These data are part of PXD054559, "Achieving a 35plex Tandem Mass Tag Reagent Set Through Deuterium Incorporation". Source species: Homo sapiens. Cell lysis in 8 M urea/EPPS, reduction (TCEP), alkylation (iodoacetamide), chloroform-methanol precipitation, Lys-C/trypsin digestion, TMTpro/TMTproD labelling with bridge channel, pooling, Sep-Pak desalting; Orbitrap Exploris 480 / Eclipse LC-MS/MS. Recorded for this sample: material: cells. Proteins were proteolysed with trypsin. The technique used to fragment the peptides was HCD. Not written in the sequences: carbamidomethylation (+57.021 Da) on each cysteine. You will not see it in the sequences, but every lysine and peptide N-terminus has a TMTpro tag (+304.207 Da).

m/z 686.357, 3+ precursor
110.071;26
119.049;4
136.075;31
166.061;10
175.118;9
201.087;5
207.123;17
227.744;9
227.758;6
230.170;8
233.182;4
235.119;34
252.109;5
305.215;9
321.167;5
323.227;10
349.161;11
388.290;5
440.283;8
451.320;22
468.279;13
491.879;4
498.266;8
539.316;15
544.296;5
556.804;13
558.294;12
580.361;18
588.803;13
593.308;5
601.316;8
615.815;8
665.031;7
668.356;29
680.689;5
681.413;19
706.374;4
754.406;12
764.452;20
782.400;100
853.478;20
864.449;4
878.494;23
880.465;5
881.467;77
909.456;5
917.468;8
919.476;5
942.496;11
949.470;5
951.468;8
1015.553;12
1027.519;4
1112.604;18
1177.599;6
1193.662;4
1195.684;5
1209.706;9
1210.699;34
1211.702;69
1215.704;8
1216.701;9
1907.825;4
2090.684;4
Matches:
* YAENVPHNM[Oxidation]TEK (prob. 0.99)
Mods: oxidation on M9; Molecular formula: C77[13C]14H143N19[15N]4O28S; Bonds covered: 9 of 11; Precursor neutral mass: 2056.049 Da
Annotated peaks: 110.07 Imm-H | 136.08 Imm-Y | 201.09 internal AE | 207.12 internal PH-CO | 235.12 internal PH | 252.11 internal HN | 305.22 intact tag | 349.16 internal PHN | 440.28 a1 | 451.32 y1 | 468.28 b1 | 539.32 b2 | 556.80 y7-CH4SO²⁺ | 558.29 b7²⁺ | 580.36 y2 | 588.80 y7²⁺ | 665.03 p-CH4SO³⁺ | 668.36 b3 | 680.69 p-NH3³⁺ | 681.41 y3 | 754.41 a4 | 764.45 y4-CH4SO | 782.40 b4 | 853.48 a5 | 864.45 b5-NH3 | 878.49 y5-CH4SO | 881.47 b5 | 942.50 y5 | 1015.55 y6-CH4SO | 1112.60 y7-CH4SO